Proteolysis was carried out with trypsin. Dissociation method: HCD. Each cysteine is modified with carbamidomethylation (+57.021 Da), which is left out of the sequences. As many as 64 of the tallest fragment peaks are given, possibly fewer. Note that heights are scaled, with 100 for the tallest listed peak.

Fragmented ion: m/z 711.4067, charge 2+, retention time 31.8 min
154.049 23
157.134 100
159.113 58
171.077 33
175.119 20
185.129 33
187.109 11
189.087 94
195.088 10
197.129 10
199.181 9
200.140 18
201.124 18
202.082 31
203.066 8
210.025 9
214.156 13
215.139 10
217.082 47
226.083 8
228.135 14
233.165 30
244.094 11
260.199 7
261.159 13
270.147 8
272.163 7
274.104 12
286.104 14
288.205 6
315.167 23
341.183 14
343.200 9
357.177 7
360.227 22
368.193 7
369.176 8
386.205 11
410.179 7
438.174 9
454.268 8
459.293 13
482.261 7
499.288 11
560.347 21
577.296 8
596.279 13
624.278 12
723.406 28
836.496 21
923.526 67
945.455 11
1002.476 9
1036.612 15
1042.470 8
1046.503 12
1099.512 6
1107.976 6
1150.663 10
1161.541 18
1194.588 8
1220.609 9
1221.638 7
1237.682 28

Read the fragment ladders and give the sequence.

A neutral mass of 1420.799 Da follows from the precursor at m/z 711.4067 with charge 2+.

y series, reading in from the C-terminus, initial value water plus a proton (19.018):
y? 360.227: +341.209 = an open gap
y? 459.293: +99.066 = V
y? 560.347: +101.054 = T
y? 723.406: +163.059 = Y
y? 836.496: +113.090 = L/I
y? 923.526: +87.030 = S
y? 1036.612: +113.086 = L/I
y? 1150.663: +114.051 = N
y? 1237.682: +87.019 = S
Gap from the last y ion to MH+: 184.12 = possibly A + L/I (order not shown)

Starting from a proton (1.007), the b series reads from the N-terminus:
b2 185.129: +184.122 = possibly A + L/I (order not shown)
b3 272.163: +87.034 = S
b4 386.205: +114.042 = N
b5 499.288: +113.083 = L/I

Result: <gap 184.122>SNLSLYTV<gap 341.209>, incomplete where a mass is shown. Each L may be isoleucine.

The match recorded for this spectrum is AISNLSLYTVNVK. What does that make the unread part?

The gap of 184.122 is AI, calculated 184.121.
The gap of 341.209 is NVK, calculated 341.206.
The whole peptide comes to 1420.793 Da, against 1420.799 measured.

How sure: very strong, 99%
Fragment annotation: a2+ 157.134; y8+ 923.526; b2+ 185.129; y11+ 1237.682; y6+ 723.406; int. ISN 315.167; y3+ 360.227; y7+ 836.496; y5+ 560.347; y9+ 1036.612; y4+ 459.293; b4+ 386.205; b5+ 499.288; y10+ 1150.663; y3-NH3+ 343.200; b4-NH3+ 369.176; b4-H2O+ 368.193; b3+ 272.163; b5-NH3+ 482.261